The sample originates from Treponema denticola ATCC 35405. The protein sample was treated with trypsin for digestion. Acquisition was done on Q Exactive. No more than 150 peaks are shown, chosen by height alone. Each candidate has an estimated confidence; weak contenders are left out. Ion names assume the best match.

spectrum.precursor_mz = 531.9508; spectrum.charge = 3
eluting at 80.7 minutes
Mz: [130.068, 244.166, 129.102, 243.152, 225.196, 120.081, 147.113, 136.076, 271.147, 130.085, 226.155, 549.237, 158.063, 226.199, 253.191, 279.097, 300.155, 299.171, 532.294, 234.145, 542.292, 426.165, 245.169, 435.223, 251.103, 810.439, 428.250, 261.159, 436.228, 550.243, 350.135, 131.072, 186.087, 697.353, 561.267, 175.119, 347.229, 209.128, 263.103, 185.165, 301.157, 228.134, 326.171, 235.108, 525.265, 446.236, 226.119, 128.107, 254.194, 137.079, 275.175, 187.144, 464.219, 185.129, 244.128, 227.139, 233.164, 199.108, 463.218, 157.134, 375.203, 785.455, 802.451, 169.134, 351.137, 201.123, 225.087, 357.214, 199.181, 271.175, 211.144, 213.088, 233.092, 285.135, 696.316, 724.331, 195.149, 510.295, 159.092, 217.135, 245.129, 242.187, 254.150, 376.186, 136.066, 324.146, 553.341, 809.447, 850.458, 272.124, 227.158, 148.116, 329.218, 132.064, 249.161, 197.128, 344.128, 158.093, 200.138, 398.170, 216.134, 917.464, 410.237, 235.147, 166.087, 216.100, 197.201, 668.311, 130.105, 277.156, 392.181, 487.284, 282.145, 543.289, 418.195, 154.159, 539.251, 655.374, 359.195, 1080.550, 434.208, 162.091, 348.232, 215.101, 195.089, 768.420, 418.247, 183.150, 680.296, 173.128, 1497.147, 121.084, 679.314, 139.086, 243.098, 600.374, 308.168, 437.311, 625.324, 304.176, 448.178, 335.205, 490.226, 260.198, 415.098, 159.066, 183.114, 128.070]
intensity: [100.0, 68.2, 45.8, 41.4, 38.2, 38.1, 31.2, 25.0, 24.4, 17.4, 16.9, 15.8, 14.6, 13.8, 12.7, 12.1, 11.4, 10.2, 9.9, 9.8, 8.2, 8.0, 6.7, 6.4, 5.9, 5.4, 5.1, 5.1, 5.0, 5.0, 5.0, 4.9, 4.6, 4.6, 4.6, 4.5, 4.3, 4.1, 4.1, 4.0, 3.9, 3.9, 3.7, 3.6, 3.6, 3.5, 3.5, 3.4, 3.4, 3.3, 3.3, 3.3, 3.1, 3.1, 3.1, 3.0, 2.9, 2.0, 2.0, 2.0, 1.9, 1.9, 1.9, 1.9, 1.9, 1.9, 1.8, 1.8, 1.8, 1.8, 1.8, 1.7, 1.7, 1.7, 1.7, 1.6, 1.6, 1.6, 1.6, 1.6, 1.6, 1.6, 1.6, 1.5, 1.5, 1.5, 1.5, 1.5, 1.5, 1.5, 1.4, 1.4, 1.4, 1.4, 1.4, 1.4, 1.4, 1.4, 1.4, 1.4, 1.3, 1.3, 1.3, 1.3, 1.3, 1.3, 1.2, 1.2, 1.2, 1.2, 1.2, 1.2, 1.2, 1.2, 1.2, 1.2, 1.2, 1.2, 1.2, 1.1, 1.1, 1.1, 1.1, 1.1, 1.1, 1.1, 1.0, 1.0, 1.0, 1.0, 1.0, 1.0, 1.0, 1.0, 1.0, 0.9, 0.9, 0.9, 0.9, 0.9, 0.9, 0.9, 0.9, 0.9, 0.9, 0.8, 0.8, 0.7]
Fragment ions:
m/z 147.113: y1
m/z 244.166: y2
m/z 359.195: y3
m/z 487.284: y4
m/z 600.374: y5
m/z 785.455: y7
m/z 158.063: b1
m/z 271.147: b2
m/z 434.208: b3
m/z 549.237: b4
m/z 129.102: y1-H2O
m/z 130.085: y1-NH3
m/z 226.155: y2-H2O
m/z 227.139: y2-NH3
m/z 768.420: y7-NH3
m/z 130.068: a1
m/z 243.152: a2
m/z 157.134: int(AI-CO)
m/z 158.093: int(NA-CO)
m/z 185.129: int(AI)
m/z 186.087: int(NA)
m/z 200.138: int(LN-CO)
m/z 213.088: int(DP)
m/z 216.134: int(KD-CO)
m/z 228.134: int(LN)
m/z 233.164: int(FL-CO)
m/z 235.108: int(DF-CO)
m/z 242.187: int(IK)
m/z 244.128: int(KD)
m/z 249.161: int(IY-CO)
m/z 251.103: int(YD-CO)
m/z 261.159: int(FL)
m/z 263.103: int(DF)
m/z 277.156: int(IY)
m/z 279.097: int(YD)
m/z 299.171: int(LNA)
m/z 357.214: int(IKD)
m/z 375.203: int(FLN)
m/z 376.186: int(DFL)
m/z 392.181: int(IYD)
m/z 426.165: int(YDF)
m/z 428.250: int(AIKD)
m/z 446.236: int(FLNA)
m/z 490.226: int(DFLN)
m/z 539.251: int(IYDF)
m/z 120.081: imm. F
m/z 136.076: imm. Y
m/z 121.084: imm. F+i
m/z 130.105: y1-H2O+i
m/z 131.072: a1+i
m/z 137.079: imm. Y+i
m/z 148.116: y1+i
m/z 159.066: b1+i
m/z 227.158: y2-H2O+i
m/z 245.169: y2+i
m/z 550.243: b4+i
Suggested sequence: [Delta:H(2)C(2)]-MIYDFLNAIKDPK
Confidence in the match: 90%
Alternative assignments: n/a
PTMs: an acetaldehyde adduct on the N-terminus; Monoisotopic mass: 1592.8273 Da; Share of listed intensity explained: 68%; Bonds covered: 10 of 12; Protein's organism: Treponema denticola; Observed mass: 1592.831 Da; Residues the ladder does not order: F5-L6, N7-A8